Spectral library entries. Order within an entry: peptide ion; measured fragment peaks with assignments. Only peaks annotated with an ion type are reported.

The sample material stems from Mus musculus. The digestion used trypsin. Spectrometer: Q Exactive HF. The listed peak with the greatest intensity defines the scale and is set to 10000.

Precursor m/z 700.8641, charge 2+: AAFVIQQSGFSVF
- 101.071 = 275 imm(Q)
- 115.086 = 429 a2
- 120.081 = 10000 imm(F)
- 143.082 = 517 b2
- 159.113 = 1479 int. SV-CO
- 166.086 = 3684 y1
- 187.108 = 902 int. SV
- 219.113 = 317 int. AF
- 242.150 = 679 int. IQ
- 247.144 = 564 y2-H2O
- 257.124 = 814 int. QQ
- 265.155 = 1080 y2
- 274.118 = 773 int. SGF-H2O
- 290.150 = 5776 b3
- 292.128 = 490 int. SGF
- 318.183 = 597 int. AFV
- 341.220 = 346 int. VIQ
- 360.229 = 260 int. FVI
- 361.223 = 2015 a4
- 370.208 = 317 int. IQQ
- 379.162 = 183 int. SGFS
- 389.218 = 4382 b4
- 431.264 = 366 int. AFVI
- 474.308 = 334 a5
- 502.303 = 1127 b5
- 630.359 = 434 b6
- 758.422 = 555 b7
- 902.469 = 210 b9
P(correct): 99%

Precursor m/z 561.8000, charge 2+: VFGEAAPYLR
- 84.045 = 108 imm(E-H2O)
- 86.097 = 1359 imm(L/I)
- 102.056 = 149 imm(E)
- 120.081 = 8662 imm(F)
- 136.075 = 404 imm(Y)
- 158.092 = 118 y1-NH3
- 175.119 = 1731 y1
- 177.103 = 100 int. FG-CO
- 187.072 = 334 int. GE
- 201.088 = 176 int. EA
- 205.097 = 881 int. FG
- 219.149 = 6655 a2
- 233.128 = 441 int. PY-CO
- 247.144 = 1495 b2
- 258.109 = 966 int. GEA
- 261.123 = 580 int. PY
- 271.176 = 454 y2-NH3
- 288.202 = 206 y2
- 304.165 = 743 b3
- 329.146 = 133 int. GEAA
- 334.139 = 512 int. FGE
- 374.205 = 138 int. PYL
- 451.268 = 206 y3
- 531.293 = 1801 y4-NH3
- 548.319 = 4390 y4
- 602.331 = 164 y5-NH3
- 619.359 = 2407 y5
- 690.394 = 5659 y6
- 819.433 = 865 y7
- 859.444 = 167 y8-NH3
- 876.458 = 10000 y8
- 1023.527 = 1030 y9
P(correct): 99%

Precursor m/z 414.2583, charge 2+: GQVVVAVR
- 72.081 = 2612 imm(V)
- 84.045 = 539 imm(Q-NH3)
- 101.072 = 112 imm(Q)
- 143.117 = 648 int. VA-CO
- 158.092 = 968 a2
- 169.061 = 4663 b2-NH3
- 171.113 = 556 int. VA
- 171.149 = 1127 int. VV-CO
- 175.119 = 2673 y1
- 186.087 = 10000 b2
- 199.144 = 1080 int. VV
- 257.161 = 660 a3
- 268.129 = 464 b3-NH3
- 270.182 = 760 int. VVA
- 274.189 = 216 y2
- 285.156 = 1285 b3
- 298.213 = 160 int. VVV
- 328.199 = 549 y3-NH3
- 345.223 = 1979 y3
- 369.250 = 252 int. VVVA
- 427.264 = 209 y4-NH3
- 444.293 = 5117 y4
- 543.361 = 6265 y5
- 642.429 = 3479 y6
P(correct): 99%